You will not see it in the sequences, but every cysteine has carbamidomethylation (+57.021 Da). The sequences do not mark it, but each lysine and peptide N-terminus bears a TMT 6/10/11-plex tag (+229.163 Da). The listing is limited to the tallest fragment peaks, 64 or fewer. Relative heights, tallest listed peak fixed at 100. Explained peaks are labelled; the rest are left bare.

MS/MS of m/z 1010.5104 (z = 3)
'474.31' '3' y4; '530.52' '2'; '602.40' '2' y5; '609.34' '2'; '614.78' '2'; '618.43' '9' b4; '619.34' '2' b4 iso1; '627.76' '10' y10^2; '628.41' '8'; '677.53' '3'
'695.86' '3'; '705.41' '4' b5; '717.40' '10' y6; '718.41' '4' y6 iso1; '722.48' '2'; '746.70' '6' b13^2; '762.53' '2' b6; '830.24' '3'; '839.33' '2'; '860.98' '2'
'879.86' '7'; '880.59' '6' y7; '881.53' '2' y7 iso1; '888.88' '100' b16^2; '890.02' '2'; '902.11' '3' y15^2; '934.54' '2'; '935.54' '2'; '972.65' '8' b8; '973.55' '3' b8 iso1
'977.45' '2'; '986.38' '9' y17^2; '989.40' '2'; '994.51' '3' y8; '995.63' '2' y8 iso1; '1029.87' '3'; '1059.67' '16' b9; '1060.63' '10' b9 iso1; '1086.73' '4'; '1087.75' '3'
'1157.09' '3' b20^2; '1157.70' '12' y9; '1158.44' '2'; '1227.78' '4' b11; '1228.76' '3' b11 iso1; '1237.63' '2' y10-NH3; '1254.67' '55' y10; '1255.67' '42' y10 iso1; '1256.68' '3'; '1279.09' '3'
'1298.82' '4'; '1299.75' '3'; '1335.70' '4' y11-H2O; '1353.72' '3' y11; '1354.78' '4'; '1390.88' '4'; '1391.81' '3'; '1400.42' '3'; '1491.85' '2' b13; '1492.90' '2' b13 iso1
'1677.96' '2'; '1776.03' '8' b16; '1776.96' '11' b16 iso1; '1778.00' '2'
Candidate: TSSISGPLSPAYTGQVPYNYN(deam)QLEGR [fair]; else TSSISGPLSPAYTGQVPYNYNQ(deam)LEGR [speculative]; else TSSISGPLSPAYTGQVPYN(deam)YNQLEGR [speculative]
Localization is not certain.
Protein: Isoform 2 of Spectrin beta chain, non-erythrocytic 1 (SPTBN1, Q01082-3)
Residues: 6-31
Neutral mass: 3028.509 Da

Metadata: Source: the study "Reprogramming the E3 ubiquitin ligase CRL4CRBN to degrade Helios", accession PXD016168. In terms of species, the sample is from Homo sapiens. Sample details: run type: fraction series; strain: Jurkat; material: cells; health: T-cell acute lymphoblastic leukemia cell line; time: 4 hours; tmt channels: vehicle (DMSO) x3, ALV1 1 µM, ALV2 1 µM; fraction: 19. Digest: trypsin. The instrument was Orbitrap Fusion Lumos, and the fragmentation method was CID. MS2 resolution: low (0.5 m/z tolerance).